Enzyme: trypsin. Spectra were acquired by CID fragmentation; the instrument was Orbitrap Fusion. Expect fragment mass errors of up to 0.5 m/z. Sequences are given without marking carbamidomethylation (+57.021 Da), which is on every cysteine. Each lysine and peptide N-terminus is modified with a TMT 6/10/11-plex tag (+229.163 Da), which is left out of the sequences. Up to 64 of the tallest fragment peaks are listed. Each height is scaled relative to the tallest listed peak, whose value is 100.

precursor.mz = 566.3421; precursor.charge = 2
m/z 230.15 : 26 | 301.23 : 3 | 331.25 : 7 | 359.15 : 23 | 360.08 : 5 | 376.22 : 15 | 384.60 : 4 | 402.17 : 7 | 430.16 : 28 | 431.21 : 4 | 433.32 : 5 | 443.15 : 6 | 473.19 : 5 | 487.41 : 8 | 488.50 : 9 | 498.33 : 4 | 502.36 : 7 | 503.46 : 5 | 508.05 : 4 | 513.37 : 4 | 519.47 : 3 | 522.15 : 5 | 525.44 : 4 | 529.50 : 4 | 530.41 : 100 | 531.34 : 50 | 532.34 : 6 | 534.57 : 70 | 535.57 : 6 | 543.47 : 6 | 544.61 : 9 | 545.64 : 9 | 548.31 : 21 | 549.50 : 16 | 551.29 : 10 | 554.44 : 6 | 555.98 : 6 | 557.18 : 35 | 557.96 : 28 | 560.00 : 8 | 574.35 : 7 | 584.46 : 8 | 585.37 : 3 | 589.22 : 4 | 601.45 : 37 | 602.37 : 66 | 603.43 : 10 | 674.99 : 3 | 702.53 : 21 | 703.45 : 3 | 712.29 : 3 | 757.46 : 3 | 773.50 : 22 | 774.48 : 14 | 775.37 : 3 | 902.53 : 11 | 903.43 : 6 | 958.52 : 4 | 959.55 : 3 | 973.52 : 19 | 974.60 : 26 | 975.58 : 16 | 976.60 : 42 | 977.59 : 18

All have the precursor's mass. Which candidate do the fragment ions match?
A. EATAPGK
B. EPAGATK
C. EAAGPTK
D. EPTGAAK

The answer is A.

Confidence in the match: confident
Ions assigned:
| m/z | ion |
|---|---|
| 376.22 | y1 +K |
| 433.32 | y2 +G |
| 530.41 | y3 +P |
| 601.45 | y4 +A |
| 301.23 | y4^2+ |
| 702.53 | y5 +T |
| 773.50 | y6 +A |
| 359.15 | b1 +E |
| 430.16 | b2 +A |
| 602.37 | b4 +TA |
| 331.25 | a1 |
| 574.35 | a4 |
| 557.18 | parent-H2O^2+ |
| 360.08 | b1 isotope |
| 431.21 | b2 isotope |
| 603.43 | b4 isotope |
| 703.45 | y5 isotope |
| 774.48 | y6 isotope |